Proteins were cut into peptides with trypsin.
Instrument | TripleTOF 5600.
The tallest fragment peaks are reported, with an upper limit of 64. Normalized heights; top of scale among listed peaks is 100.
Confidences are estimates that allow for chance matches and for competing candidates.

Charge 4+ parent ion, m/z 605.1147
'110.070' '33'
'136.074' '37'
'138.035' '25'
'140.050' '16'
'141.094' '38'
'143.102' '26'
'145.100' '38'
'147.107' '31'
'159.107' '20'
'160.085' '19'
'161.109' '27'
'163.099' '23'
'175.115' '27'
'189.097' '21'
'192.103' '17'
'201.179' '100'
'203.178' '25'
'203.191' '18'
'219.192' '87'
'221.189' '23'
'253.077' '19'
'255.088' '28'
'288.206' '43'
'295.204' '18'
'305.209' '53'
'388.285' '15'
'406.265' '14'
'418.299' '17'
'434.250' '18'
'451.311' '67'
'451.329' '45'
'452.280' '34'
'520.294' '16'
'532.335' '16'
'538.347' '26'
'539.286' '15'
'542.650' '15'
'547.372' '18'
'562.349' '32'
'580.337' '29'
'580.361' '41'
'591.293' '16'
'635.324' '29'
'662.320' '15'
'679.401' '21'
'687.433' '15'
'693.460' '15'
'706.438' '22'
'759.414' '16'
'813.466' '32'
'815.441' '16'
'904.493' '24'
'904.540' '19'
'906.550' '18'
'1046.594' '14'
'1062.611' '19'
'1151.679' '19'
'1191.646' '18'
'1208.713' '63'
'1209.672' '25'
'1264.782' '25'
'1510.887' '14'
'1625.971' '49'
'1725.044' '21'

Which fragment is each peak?
451.311 = y1; 580.361 = y2; 1151.679 = b4; 1264.782 = b5; 706.438 = b6(2+); 1625.971 = b8; 813.466 = b8(2+); 542.650 = b8(3+); 1725.044 = b9; 562.349 = y2-H2O

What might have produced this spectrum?
1. [iTRAQ8plex]-K[iTRAQ8plex]REEIFVDVIEK[iTRAQ8plex]	near certain

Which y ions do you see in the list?
y1 and y2.

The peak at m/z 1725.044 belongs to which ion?
m/z 1725.044, ion b9, the first 9 residues (KREEIFVDV), charge 1+.

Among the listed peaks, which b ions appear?
b4, b5, b6, b8 and b9.